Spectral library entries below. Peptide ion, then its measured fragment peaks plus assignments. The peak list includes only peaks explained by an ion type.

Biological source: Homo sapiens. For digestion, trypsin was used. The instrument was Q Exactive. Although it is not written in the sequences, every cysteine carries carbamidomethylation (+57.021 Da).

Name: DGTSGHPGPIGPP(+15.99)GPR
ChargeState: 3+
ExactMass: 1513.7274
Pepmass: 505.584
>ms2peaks
- 110.0717 | 1000 (H immonium)
- 127.0868 | 397 (int PG-CO)
- 145.0608 | 257 (a2)
- 155.0815 | 309 (int PG)
- 167.0928 | 153 (int GH-CO)
- 171.0764 | 95 (int P(+15.99)G)
- 173.0558 | 202 (b2)
- 175.1191 | 74 (y1)
- 183.1493 | 268 (int PI-CO)
- 195.0878 | 142 (int GH)
- 211.1444 | 50 (int PI)
- 221.6239 | 56 (y4++)
- 235.1190 | 50 (int HP)
- 246.1087 | 49 (a3)
- 252.1343 | 66 (int PGP)
- 255.1451 | 94 (y2-NH3)
- 256.0930 | 59 (b3-H2O)
- 264.1089 | 114 (int SGH-H2O)
- 270.1505 | 153 (y5++)
- 272.1716 | 57 (y2)
- 274.1039 | 51 (b3)
- 282.1198 | 235 (int SGH)
- 292.1402 | 44 (int GHP)
- 329.1934 | 85 (y3)
- 346.1436 | 113 (b8-H2O++)
- 383.1675 | 55 (int TSGH)
- 403.7296 | 70 (y8++)
- 422.2399 | 56 (int PGPIG)
- 425.2144 | 152 (y4-NH3)
- 442.2411 | 911 (y4)
- 480.7670 | 91 (y10++)
- 522.2665 | 72 (y5-NH3)
- 527.2217 | 64 (a6)
- 537.2059 | 149 (b6-H2O)
- 539.2941 | 334 (y5)
- 555.2149 | 79 (b6)
- 579.2880 | 73 (y6-NH3)
- 596.3153 | 763 (y6)
- 691.2789 | 125 (b8-H2O)
- 709.2918 | 78 (b8)
- 709.3985 | 121 (y7)
- 806.4523 | 128 (y8)
- 863.4728 | 173 (y9)
- 960.5260 | 679 (y10)
$$$$
Match probability: 90%